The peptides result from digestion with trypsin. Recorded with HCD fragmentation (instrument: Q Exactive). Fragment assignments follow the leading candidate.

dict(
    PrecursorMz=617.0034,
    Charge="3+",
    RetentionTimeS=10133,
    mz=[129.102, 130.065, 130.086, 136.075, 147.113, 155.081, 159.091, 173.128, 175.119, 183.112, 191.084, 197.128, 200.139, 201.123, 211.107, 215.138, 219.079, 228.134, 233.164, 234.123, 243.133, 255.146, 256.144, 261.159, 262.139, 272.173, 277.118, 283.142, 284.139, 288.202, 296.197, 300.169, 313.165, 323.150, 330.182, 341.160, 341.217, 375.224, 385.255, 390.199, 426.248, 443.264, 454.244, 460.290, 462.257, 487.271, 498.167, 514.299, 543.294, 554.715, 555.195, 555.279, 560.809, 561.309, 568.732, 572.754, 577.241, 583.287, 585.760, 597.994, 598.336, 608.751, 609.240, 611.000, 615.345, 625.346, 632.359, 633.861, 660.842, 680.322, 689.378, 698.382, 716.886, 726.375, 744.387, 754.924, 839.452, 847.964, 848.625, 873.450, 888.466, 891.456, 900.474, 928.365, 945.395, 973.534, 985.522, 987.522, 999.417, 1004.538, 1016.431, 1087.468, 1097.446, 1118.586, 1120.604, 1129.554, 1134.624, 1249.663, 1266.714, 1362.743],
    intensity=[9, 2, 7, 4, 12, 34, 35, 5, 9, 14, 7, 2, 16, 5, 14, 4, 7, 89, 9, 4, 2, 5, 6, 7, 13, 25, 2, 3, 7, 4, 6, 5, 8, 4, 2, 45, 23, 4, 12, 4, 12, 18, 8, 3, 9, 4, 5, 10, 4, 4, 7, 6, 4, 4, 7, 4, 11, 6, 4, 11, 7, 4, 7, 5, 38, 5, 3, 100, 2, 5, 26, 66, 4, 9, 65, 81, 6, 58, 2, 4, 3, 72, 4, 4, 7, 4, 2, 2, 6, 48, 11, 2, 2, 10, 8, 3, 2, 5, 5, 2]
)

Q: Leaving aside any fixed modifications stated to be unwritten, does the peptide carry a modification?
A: No reportable modification.

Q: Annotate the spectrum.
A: 633.861: y12++, 754.924: y14++, 698.382: y13++, 847.964: y15++, 341.160: b3+, 159.091: imm. W, 155.081: b2+, 689.378: y13-H2O++, 272.173: internal-WL-CO, 183.112: internal-LS-H2O, 262.139: y2+, 147.113: y1+, 426.248: a4+, 597.994: y16+++, 129.102: y1-H2O+, 462.257: y4+, 454.244: b4+, 313.165: a3+, 130.086: y1-NH3+, 284.139: internal-PW, 583.287: b5+, 256.144: internal-PW-CO, 839.452: y15-NH3++, 201.123: internal-LS, 625.346: y12-NH3++, 611.000: parent-H2O+++, 173.128: internal-LS-CO, 1266.714: y12+, 300.169: internal-WL, 215.138: internal-LE-CO, 543.294: b10-H2O++, 323.150: b3-H2O+, 375.224: y3+, 900.474: y9+, 632.359: y6+, 243.133: internal-LE

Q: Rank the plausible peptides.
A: GPWLEPLRGPNGLSLDK, confident, 99%